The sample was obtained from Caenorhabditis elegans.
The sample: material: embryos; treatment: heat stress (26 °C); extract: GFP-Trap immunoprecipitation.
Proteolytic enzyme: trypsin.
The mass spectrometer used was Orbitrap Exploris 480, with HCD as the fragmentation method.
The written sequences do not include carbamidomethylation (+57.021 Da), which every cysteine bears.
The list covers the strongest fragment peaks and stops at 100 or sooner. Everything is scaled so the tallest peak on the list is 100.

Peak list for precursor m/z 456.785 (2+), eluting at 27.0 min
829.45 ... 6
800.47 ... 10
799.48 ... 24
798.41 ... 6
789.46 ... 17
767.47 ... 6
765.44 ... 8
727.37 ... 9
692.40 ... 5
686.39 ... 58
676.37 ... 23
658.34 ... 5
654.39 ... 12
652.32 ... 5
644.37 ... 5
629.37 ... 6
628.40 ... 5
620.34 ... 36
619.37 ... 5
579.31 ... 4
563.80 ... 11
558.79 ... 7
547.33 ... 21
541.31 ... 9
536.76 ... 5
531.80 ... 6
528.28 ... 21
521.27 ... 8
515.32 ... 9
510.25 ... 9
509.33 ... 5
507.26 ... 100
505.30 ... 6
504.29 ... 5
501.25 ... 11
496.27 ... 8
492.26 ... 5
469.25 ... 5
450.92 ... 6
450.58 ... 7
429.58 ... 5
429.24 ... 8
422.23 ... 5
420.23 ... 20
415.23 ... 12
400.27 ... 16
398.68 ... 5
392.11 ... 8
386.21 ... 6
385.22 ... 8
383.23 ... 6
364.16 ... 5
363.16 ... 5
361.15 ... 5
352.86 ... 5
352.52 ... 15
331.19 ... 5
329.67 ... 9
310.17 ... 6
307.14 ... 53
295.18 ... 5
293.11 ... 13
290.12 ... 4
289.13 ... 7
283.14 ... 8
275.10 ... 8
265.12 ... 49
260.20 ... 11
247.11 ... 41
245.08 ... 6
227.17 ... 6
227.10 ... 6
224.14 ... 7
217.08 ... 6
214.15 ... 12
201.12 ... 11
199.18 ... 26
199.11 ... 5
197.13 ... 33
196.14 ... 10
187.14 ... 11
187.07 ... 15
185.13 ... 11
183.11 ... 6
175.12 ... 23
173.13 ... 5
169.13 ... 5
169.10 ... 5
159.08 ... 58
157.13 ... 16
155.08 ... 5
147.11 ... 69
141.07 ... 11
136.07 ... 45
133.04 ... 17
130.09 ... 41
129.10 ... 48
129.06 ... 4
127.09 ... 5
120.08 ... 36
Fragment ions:
175.12 → y1
199.18 → a2
227.17 → b2
629.37 → y5
686.39 → y6
799.48 → y7
Peptide: ILGNQIVR (0.90)
Formula: C40H73N13O11; Calculated mass: 911.5553 Da; Intensity explained: 10%; Species: Caenorhabditis elegans; Neutral mass: 911.555 Da; Order not shown by the fragments: N4-V7